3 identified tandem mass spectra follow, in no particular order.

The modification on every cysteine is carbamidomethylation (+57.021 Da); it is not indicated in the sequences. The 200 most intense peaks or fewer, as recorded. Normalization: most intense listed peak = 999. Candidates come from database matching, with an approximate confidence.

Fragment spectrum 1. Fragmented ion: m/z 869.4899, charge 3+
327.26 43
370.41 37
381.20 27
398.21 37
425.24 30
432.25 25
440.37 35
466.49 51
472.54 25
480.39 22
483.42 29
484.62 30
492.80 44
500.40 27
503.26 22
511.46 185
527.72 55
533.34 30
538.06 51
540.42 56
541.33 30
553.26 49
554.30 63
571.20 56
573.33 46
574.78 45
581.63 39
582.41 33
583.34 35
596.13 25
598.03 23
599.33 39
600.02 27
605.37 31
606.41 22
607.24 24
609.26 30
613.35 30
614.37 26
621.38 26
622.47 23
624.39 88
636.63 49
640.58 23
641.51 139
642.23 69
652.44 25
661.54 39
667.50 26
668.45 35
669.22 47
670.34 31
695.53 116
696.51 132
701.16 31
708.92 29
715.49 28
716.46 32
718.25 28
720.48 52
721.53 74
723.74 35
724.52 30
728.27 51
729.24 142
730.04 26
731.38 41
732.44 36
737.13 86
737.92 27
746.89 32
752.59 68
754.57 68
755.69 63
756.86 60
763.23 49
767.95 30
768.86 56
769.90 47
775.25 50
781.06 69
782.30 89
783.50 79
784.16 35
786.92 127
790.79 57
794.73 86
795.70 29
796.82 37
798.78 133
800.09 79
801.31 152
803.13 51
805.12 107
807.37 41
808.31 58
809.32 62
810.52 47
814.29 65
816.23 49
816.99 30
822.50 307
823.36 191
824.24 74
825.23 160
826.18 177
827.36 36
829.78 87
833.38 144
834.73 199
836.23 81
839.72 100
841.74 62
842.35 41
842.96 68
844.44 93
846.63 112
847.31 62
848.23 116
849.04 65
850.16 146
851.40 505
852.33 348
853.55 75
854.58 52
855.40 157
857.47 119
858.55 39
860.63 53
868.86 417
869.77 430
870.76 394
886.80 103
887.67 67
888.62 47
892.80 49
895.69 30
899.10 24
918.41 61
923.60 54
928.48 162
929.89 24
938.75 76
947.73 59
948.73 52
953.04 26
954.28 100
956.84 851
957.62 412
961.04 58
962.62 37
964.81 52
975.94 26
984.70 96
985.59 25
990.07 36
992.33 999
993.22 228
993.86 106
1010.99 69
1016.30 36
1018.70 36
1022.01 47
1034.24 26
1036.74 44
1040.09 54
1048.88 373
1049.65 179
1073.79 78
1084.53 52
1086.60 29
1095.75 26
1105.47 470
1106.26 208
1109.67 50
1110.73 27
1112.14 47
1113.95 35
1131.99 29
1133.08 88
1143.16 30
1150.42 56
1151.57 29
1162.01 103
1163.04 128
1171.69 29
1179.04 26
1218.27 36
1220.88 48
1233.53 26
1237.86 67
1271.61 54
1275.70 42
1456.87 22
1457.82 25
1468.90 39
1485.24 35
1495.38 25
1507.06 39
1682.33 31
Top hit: AAAALILAGLVADGKTSVTELTHLDR (0.98)
Mods: none | Matched intensity: 24% | Observed mass: 2605.448 Da
Interpreted peaks:
mz,ion
398.21,b5+
511.46,b6+
624.39,b7+
641.51,y5+
695.53,b8+
729.24,y13++
737.13,y21+++
798.78,y23+++
928.48,y17++
956.84,y18++
984.70,y8+
985.59,y8+ 13C
992.33,y19++
1048.88,y20++
1105.47,y21++
1162.01,y22++
1271.61,y11+
1456.87,y13+
1457.82,y13+ 13C

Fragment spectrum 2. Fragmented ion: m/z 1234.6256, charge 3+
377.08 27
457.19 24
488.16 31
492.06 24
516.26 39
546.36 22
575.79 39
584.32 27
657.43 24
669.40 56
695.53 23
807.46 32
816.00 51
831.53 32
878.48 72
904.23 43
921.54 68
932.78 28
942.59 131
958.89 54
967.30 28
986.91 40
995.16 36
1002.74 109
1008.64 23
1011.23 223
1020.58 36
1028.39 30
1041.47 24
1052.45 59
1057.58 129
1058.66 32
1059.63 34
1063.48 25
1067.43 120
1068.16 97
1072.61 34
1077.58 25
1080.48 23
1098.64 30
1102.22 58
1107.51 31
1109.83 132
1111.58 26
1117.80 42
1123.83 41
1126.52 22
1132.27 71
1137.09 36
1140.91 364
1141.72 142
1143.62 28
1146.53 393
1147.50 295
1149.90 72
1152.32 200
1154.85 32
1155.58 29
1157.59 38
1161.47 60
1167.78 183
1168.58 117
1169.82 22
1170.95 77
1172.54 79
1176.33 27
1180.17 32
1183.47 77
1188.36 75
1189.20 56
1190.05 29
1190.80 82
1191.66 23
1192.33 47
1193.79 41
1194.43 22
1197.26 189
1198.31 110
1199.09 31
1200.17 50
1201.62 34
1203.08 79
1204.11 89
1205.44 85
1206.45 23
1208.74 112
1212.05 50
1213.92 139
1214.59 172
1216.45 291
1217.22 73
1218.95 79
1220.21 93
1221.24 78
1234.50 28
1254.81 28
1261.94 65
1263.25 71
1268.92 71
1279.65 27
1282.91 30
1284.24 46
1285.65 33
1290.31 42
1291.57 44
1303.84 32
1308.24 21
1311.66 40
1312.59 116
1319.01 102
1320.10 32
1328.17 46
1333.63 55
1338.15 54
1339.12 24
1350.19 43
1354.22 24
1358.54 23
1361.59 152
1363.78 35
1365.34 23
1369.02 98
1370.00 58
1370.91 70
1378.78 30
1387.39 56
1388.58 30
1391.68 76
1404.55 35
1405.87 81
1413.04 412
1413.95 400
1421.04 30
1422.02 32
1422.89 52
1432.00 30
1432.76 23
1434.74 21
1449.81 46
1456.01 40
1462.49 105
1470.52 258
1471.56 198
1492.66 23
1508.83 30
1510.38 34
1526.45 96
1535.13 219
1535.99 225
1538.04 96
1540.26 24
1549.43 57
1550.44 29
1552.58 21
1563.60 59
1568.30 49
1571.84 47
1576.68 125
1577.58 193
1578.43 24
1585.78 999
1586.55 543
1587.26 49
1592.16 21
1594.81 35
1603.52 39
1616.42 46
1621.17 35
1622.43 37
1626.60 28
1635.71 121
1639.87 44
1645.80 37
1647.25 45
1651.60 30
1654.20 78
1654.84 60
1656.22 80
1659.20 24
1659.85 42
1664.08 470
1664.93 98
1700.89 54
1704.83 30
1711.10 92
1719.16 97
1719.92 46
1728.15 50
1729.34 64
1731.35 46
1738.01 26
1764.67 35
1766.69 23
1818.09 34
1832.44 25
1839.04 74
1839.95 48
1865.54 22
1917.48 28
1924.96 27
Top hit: TFQGVTEDSTNEIFLRPETAQGIFVNYKNVQR (0.90)
Mods: none | Matched intensity: 22% | Observed mass: 3700.855 Da
Interpreted peaks:
mz,ion
807.46,y6+
878.48,b8+
921.54,y7+
942.59,y24+++
1020.58,y8+
1067.43,y18++
1140.91,y19++
1167.78,y9+
1168.58,y9+ 13C
1197.26,y20++
1319.01,y22++
1369.02,y23++
1413.04,y24++
1470.52,y25++
1535.13,y26++
1585.78,y27++

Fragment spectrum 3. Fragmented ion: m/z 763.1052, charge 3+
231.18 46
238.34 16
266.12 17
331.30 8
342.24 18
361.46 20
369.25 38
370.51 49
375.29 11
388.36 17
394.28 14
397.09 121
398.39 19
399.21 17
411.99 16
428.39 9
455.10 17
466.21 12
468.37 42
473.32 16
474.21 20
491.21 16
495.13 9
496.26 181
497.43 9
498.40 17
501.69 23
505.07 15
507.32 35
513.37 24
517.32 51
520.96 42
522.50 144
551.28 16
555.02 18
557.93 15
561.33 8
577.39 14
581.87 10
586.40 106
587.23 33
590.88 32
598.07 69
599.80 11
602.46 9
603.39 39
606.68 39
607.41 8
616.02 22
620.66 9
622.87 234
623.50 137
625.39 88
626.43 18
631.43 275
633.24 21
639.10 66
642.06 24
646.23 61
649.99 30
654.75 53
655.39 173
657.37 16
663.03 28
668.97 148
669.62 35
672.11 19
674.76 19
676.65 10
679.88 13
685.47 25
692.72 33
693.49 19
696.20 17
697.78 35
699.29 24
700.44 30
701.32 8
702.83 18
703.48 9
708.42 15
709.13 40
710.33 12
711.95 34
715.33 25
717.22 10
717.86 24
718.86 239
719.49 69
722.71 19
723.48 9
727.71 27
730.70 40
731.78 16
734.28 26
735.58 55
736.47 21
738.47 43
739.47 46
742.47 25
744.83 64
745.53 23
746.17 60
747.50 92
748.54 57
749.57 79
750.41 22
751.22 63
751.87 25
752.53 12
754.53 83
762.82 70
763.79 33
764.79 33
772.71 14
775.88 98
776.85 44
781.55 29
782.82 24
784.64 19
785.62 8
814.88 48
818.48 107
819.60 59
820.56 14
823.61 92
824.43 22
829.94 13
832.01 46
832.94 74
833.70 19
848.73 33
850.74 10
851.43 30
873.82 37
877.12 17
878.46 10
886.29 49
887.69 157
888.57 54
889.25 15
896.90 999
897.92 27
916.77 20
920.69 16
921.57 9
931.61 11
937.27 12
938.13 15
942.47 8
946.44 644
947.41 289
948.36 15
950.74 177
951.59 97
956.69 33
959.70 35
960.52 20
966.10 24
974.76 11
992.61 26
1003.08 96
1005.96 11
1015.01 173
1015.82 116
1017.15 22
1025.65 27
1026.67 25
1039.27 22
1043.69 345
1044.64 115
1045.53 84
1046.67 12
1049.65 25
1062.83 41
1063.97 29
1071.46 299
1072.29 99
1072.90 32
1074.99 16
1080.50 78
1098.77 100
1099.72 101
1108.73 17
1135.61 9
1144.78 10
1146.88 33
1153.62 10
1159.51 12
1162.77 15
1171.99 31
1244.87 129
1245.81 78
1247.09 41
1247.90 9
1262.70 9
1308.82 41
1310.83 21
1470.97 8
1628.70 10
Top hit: [-17.0265]-QTALVELLKHKPKATEEQLK (0.99)
Mods: cyclisation to pyroglutamate on the N-terminus | Matched intensity: 53% | Observed mass: 2286.294 Da
Interpreted peaks:
mz,ion
397.09,b4+
496.26,b5+
497.43,b5+ 13C
517.32,y4+
522.50,y9++
586.40,y10++
622.87,b11++
625.39,b6+
626.43,b6+ 13C
631.43,y16+++
668.97,y17+++
718.86,y12++
735.58,b13++
738.47,b7+
747.50,y6+
748.54,y6+ 13C
775.88,y13++
818.48,y7+
819.60,y7+ 13C
832.01,y14++
851.43,b8+
887.69,y15-H2O++
896.90,y15++
946.44,y8+
947.41,y8+ 13C
950.74,b17++
1003.08,y17++
1015.01,b18++
1043.69,y9+
1044.64,y9+ 13C
1071.46,b19++
1244.87,b11+
1245.81,b11+ 13C
1308.82,y11+

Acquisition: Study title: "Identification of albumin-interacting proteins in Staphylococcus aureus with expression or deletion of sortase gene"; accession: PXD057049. The sample is from Staphylococcus aureus. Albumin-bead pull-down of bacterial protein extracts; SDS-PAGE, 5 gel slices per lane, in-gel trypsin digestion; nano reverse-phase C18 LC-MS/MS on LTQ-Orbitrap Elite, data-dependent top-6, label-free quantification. Recorded for this sample: genotype: wild type; treatment: albumin bait; extract: albumin pull-down. Proteins were cut into peptides with trypsin. Peptides were fragmented with CID and the spectra were recorded on LTQ Orbitrap Elite. Expect fragment mass errors of up to 0.5 m/z.